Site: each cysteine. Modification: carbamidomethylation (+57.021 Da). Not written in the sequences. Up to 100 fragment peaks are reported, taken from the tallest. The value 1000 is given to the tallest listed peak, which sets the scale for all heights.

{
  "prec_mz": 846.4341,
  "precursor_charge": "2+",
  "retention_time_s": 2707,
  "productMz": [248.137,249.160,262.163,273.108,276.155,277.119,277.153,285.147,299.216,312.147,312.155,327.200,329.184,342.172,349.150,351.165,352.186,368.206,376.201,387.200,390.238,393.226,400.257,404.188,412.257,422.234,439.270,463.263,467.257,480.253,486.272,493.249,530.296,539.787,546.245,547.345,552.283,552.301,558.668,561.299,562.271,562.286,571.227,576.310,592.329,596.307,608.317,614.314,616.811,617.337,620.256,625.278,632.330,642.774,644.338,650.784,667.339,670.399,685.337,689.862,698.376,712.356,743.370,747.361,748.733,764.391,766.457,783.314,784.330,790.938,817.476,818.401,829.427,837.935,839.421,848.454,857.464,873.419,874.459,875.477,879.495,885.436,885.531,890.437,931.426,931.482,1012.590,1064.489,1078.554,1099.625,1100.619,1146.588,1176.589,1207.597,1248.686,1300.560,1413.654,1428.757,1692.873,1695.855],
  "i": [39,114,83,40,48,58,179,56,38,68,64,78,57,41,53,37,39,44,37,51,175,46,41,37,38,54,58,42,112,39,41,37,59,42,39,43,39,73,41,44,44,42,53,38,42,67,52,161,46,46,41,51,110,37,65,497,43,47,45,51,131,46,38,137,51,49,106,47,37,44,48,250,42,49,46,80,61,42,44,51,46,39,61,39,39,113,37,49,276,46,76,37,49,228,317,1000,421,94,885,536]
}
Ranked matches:
- VGAGTVEFIADASEGLR (confidence 90%)
Modifications: none | Calculated mass: 1690.8526 Da | Mass error: +0.6 ppm | Intensity explained: 16% | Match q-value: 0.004 | Species: Caulobacter vibrioides | Precursor neutral mass: 1690.854 Da
Identified fragments: 1078.554: y10, 818.401: y8, 1207.597: y11, 614.314: b7, 747.361: y7, 931.482: y9, 467.257: b6-H2O, 632.330: y6, 596.307: b7-H2O, 561.299: y5, 874.459: b9, 743.370: b8-H2O

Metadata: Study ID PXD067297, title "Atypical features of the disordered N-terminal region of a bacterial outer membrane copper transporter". The sample was prepared from Caulobacter vibrioides NA1000. Experimental condition: strain: NA1000; medium: PYE. The proteins had been digested by trypsin. Spectra from timsTOF Pro.